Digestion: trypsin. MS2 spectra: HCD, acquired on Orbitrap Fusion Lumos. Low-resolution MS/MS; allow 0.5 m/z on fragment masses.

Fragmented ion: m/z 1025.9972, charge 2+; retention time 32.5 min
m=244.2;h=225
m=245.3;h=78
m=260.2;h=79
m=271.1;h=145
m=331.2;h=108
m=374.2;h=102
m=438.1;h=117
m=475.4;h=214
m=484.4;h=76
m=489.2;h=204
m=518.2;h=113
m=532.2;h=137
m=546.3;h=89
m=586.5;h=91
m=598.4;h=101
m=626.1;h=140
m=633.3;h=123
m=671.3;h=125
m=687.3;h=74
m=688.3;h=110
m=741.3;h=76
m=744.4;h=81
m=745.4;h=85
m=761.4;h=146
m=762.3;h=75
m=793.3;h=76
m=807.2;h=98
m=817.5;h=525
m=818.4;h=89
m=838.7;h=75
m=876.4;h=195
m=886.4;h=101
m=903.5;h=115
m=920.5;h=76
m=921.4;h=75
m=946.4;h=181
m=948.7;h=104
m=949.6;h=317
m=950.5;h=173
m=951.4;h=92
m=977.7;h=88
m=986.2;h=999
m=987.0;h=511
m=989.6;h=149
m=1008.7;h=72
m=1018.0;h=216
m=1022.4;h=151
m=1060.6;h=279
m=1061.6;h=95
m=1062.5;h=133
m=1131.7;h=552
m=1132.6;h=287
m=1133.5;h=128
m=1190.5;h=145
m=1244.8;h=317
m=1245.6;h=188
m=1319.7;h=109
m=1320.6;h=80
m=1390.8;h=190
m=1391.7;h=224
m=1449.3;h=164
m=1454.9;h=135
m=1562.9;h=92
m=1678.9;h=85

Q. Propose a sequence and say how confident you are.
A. MKNDNGFIAALDQSGGSTPK
ID confidence: near certain, 99%

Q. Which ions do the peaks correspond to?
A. 244.2: y2, 260.2: b2, 374.2: b3, 489.2: b4 or y5, 546.3: y6, 633.3: y7, 687.3: y14-18^2, 744.4: y8-17, 761.4: y8, 762.3: y8 iso1, 876.4: y9, 903.5: b8-17, 920.5: b8, 989.6: y10, 1060.6: y11, 1061.6: y11 iso1, 1062.5: b10, 1131.7: y12, 1132.6: y12 iso1, 1244.8: y13, 1245.6: y13 iso1, 1390.8: a13, 1391.7: y14, 1562.9: y16, 1678.9: a17

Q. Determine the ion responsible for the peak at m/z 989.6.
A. You are looking at y10 at m/z 989.6, which corresponds to the last 10 residues (LDQSGGSTPK), charge 1+.

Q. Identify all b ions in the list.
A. b2, b3, b8 and b10.

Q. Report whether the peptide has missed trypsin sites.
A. 1 missed, following K2.